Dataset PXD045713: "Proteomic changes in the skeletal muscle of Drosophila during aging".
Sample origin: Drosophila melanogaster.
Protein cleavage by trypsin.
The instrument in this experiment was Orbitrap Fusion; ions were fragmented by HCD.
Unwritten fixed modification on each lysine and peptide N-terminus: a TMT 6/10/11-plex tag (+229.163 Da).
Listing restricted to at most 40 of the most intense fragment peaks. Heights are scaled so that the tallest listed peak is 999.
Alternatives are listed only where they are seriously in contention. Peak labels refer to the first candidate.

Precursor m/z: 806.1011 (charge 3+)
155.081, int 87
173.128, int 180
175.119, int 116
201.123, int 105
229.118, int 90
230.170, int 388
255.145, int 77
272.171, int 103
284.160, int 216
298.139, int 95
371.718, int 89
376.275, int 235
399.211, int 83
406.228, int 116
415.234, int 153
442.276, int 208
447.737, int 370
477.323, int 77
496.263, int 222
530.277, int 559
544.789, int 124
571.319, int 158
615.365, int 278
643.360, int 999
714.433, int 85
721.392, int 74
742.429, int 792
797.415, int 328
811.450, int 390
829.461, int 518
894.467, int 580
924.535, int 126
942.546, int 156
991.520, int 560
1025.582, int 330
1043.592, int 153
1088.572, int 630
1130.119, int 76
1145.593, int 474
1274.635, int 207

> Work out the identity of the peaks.
* 155.081 = int(GP)
* 173.128 = int(SL-CO)
* 175.119 = y1
* 201.123 = int(SL)
* 229.118 = int(VE)
* 230.170 = cleaved tag
* 255.145 = y2-NH3
* 272.171 = y2
* 399.211 = y7^2
* 442.276 = y4
* 447.737 = y8^2
* 496.263 = y9^2
* 530.277 = b3
* 544.789 = y10^2
* 571.319 = y5
* 615.365 = a4
* 643.360 = b4
* 714.433 = a5
* 742.429 = b5
* 797.415 = y7
* 811.450 = b6-H2O
* 829.461 = b6
* 894.467 = y8
* 924.535 = b7-H2O
* 942.546 = b7
* 991.520 = y9
* 1025.582 = b8-H2O
* 1043.592 = b8
* 1088.572 = y10
* 1145.593 = y11
* 1274.635 = y12

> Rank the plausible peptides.
GENIVSLTVEGPPPPEEGLPR, probability 0.99